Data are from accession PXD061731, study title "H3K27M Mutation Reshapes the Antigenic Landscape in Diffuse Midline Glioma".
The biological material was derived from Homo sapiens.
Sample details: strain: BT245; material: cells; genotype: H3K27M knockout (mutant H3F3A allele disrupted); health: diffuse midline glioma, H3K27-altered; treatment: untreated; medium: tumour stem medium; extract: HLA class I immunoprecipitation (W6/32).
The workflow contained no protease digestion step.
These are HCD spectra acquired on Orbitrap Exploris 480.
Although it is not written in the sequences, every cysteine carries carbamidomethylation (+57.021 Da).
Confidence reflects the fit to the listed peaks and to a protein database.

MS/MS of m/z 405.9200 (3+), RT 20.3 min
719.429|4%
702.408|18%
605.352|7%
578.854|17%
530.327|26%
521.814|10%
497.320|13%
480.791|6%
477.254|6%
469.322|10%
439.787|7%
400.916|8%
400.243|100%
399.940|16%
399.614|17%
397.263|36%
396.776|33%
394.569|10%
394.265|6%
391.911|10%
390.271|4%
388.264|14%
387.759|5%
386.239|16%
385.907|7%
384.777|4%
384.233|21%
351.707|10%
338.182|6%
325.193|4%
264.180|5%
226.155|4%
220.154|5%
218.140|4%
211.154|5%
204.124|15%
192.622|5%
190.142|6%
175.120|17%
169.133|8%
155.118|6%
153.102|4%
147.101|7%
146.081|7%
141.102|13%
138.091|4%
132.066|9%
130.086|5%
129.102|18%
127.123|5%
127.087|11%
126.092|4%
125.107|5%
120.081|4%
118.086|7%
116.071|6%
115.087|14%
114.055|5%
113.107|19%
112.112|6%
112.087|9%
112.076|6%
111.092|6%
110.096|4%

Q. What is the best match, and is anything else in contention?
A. {"RVQLPKRYR": "99%"}

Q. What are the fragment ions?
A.
| m/z | ion |
|---|---|
| 175.120 | y1 |
| 338.182 | y2 |
| 719.429 | y5 |
| 480.791 | y7++ |
| 530.327 | y8++ |
| 384.233 | b3 |
| 192.622 | b3++ |
| 497.320 | b4 |
| 439.787 | b7++ |
| 477.254 | y3-NH3 |
| 605.352 | y4-NH3 |
| 702.408 | y5-NH3 |
| 351.707 | y5-NH3++ |
| 521.814 | y8-NH3++ |
| 120.081 | b2-NH3++ |
| 469.322 | a4 |
| 400.243 | precursor-NH3+++ |
| 112.087 | Imm-R-NH3 |

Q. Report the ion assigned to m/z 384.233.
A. Peak m/z 384.233 -> b3: the first 3 residues (RVQ), charge 1+.